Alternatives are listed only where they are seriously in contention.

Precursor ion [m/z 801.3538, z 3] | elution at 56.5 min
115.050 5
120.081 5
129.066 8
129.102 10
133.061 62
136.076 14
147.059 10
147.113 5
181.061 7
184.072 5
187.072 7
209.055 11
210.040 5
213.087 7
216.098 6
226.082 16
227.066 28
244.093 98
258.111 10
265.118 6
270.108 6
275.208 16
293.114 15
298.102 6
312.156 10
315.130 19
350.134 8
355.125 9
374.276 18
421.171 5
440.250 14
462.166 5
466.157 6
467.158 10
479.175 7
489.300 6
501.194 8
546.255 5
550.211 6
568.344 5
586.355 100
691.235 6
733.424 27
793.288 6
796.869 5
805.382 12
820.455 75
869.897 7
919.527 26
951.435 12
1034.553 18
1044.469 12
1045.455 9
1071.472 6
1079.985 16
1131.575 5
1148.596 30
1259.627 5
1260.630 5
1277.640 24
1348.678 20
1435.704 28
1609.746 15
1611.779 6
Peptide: DQAGEYEC(pam)SAENDVSFPDVKK
Conf.: 0.90
Other candidates: nothing close
PTMs: propionamide on C8
Chemical formula: C101H152N26O40S
Bond coverage: 18 of 20
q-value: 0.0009
Protein: Neuronal growth regulator 1 (Negr1, Q9Z0J8)
Position in protein: 190-210
Species: Rattus norvegicus
Neutral mass: 2401.040 Da
Stretches of unproven order: D1-Q2, G4-E5
Peak identities:
- 586.355: y5
- 244.093: b2
- 820.455: y7
- 1148.596: y10
- 1435.704: y13
- 227.066: b2-NH3
- 733.424: y6
- 919.527: y8
- 1277.640: y11
- 1348.678: y12
- 315.130: b3
- 1034.553: y9
- 374.276: y3
- 1079.985: y19^2
- 226.082: b2-H2O
- 275.208: y2
- 1609.746: y14
- 293.114: int EY
- 136.076: imm Y
- 440.250: int PDVK
- 1044.469: y18^2
- 951.435: y16^2
- 805.382: y14^2
- 258.111: int AGE
- 312.156: int PDV
- 129.102: y1-H2O
- 467.158: int YEC(pam)
- 355.125: b4-NH3
- 350.134: int GEY
- 501.194: b5
- 129.066: int AG
- 869.897: y15^2
- 187.072: int GE
- 479.175: int GEYE
- 213.087: int PD
- 298.102: b3-NH3
- 489.300: y4
- 216.098: a2
- 265.118: int EY-CO
- 1071.472: y19-NH3^2
- 120.081: imm F
- 147.113: y1
- 1131.575: y10-NH3
- 568.344: y5-H2O
- 1260.630: y11-H2O 13C
- 462.166: int EC(pam)SA
- 796.869: y14-NH3^2
- 421.171: int AGEY
- 1259.627: y11-H2O

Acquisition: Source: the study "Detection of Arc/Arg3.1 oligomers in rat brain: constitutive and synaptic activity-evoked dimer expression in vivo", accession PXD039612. Origin (species): Rattus norvegicus. Digested with trypsin. Instrument: Orbitrap Exploris 480, HCD.